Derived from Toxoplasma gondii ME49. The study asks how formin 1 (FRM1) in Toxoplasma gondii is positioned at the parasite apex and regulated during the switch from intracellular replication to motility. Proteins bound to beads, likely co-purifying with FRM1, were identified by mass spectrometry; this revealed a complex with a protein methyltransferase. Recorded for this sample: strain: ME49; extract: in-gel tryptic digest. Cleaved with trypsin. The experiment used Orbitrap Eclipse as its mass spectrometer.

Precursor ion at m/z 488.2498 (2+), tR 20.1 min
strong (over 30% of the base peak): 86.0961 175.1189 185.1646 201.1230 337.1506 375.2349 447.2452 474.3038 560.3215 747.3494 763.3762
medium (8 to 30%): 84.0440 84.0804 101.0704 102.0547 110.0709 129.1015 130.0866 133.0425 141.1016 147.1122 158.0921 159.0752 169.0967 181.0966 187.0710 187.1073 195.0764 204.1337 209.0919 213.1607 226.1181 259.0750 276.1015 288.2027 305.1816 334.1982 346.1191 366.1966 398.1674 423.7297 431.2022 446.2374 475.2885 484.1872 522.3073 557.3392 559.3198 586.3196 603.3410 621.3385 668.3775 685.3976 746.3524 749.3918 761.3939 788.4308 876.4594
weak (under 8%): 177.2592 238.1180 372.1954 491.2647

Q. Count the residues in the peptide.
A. Peptide length = 8 residues.

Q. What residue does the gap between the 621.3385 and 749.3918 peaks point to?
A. The gap is 128.0533, which matches glutamine (Q), residue mass 128.0586.

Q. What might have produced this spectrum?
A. EPQM(ox)VSLR
Posterior probability: 99%

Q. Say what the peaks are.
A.
y1 +R: 175.12
y2 +L: 288.20
y3 +S: 375.23
y4 +V: 474.30
y5 +M(ox): 621.34
y6 +Q: 749.39
y7^2 +P: 423.73
y1-17: 158.09
y5-64: 557.34
y6-64: 685.40
y6-18^2: 366.20
b2-18: 209.09
b3-18: 337.15
b4-18: 484.19
a1: 102.05
imm(E-18): 84.04
imm(L/I): 86.10
imm(Q): 101.07

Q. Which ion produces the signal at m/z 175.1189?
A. m/z 175.1189 = y1; the last residue (R), charge 1+.

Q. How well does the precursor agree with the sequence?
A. theoretical_mz=488.2500; error=-0.5 ppm.